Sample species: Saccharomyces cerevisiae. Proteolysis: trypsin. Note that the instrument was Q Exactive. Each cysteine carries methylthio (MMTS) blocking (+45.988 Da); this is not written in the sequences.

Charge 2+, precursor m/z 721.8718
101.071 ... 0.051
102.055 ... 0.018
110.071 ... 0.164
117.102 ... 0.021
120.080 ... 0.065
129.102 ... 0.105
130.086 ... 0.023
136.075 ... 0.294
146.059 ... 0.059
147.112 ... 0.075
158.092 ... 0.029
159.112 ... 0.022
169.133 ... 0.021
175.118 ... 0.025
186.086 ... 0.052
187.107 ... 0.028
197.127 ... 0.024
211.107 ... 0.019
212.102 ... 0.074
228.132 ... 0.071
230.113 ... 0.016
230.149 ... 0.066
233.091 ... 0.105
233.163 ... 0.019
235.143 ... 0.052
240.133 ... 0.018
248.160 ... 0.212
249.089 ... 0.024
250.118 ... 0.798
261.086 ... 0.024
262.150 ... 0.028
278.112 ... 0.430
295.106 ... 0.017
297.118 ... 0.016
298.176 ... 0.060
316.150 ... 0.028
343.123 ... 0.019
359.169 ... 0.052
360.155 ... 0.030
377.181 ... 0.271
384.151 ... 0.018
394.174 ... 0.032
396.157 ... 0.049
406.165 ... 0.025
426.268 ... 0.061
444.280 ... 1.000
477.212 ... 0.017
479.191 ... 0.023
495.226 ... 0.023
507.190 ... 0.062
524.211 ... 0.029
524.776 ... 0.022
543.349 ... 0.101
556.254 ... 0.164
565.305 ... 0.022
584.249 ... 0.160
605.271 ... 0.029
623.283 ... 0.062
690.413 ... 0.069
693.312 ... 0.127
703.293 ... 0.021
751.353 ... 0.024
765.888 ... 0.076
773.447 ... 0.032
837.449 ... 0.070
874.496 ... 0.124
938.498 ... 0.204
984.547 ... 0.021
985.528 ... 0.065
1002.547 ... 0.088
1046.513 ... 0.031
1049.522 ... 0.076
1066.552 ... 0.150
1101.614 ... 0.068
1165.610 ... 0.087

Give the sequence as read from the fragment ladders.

The neutral mass calculated from the precursor m/z 721.8718 and charge 2+ is 1441.729 Da.

The y series is read from the C-terminus and starts from water plus a proton (19.018):
y1 147.112: +128.094 = K
y2 248.160: +101.048 = T
y4 444.280: +196.120 = a gap that fits P + V (order open)
y5 543.349: +99.069 = V
y6 690.413: +147.064 = F
y7 837.449: +147.036 = M(+15.99)
y8 938.498: +101.049 = T
y9 1066.552: +128.054 = Q
y10 1165.610: +99.058 = V
Gap from the last y ion to MH+: 277.13 = unidentified residues

b-ion series, N-terminus onward, starting at 1.007 (a proton):
b2 278.112: +277.105 = a gap that fits C(+45.99) + K, or N + Y (order open)
b3 377.181: +99.069 = V

Result: <gap 277.105>VQTM[Oxidation]FV<gap 196.120>TK, incomplete where a mass is shown.

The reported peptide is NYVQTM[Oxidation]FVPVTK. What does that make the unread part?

277.105 = NY (calculated 277.106)
196.120 = PV (calculated 196.121)
Total: 1441.728 Da calculated, 1441.729 Da from the precursor.

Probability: 0.99
Fragment assignments:
147.112	y_1
248.160	y_2
444.280	y_4
543.349	y_5
690.413	y_6
837.449	y_7
938.498	y_8
1066.552	y_9
1165.610	y_10
278.112	b_2
377.181	b_3
129.102	y_1-H2O
130.086	y_1-NH3
230.149	y_2-H2O
426.268	y_4-H2O
773.447	y_7-CH4SO
874.496	y_8-CH4SO
1049.522	y_9-NH3
524.776	y_9-H2O²⁺
261.086	b_2-NH3
359.169	b_3-H2O
360.155	b_3-NH3
250.118	a_2
169.133	int(VP-CO)
197.127	int(VP)
212.102	int(QT-H2O)
228.132	int(VQ)
230.113	int(QT)
249.089	int(TM[Oxidation])
298.176	int(PVT)
396.157	int(TM[Oxidation]F)
495.226	int(TM[Oxidation]FV)
524.211	int(QTM[Oxidation]F)
101.071	immonium Q
120.080	immonium F
136.075	immonium Y